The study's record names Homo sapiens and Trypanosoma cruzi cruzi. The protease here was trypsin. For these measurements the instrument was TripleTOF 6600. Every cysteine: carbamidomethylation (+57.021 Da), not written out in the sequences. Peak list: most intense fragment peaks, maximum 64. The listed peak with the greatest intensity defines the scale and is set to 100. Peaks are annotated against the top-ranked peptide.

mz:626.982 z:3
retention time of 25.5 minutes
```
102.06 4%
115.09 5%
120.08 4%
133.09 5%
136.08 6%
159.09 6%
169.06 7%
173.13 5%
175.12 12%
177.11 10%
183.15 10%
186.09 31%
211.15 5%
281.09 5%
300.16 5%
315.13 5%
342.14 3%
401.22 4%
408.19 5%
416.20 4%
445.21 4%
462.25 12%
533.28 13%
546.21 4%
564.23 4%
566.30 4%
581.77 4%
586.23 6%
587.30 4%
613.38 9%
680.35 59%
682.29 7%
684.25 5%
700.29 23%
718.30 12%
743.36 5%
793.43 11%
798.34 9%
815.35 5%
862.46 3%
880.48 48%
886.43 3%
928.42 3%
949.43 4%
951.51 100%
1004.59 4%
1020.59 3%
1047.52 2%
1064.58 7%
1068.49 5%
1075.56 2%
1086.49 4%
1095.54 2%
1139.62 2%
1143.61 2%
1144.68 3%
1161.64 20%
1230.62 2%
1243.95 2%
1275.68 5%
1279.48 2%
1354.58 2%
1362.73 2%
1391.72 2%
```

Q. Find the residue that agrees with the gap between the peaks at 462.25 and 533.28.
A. Peak-to-peak difference 71.03; matches alanine (A), residue mass 71.04.

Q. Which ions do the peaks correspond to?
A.
y1+ +R	175.12
y3+ +WT	462.25
y4+ +A	533.28
y5+ +F	680.35
y6+ +I	793.43
y7+ +S	880.48
y8+ +A	951.51
y9+ +I	1064.58
y10+ +P	1161.64
y11+ +N	1275.68
b2+ +GQ	186.09
b3+ +E	315.13
b7+	718.30
b8+ +P	815.35
b9+ +I	928.42
b11+ +AS	1086.49
y3-NH3+	445.21
y7-H2O+	862.46
y10-H2O+	1143.61
b2-NH3+	169.06
b7-H2O+	700.29
b8-NH3+	798.34
b11-H2O+	1068.49
immonium W	159.09

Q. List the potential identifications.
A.
- GQETSTNPIASIFAWTR (0.99)

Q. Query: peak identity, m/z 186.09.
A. m/z 186.09 is assigned as b2+, that is, the first 2 residues (GQ), charge 1+.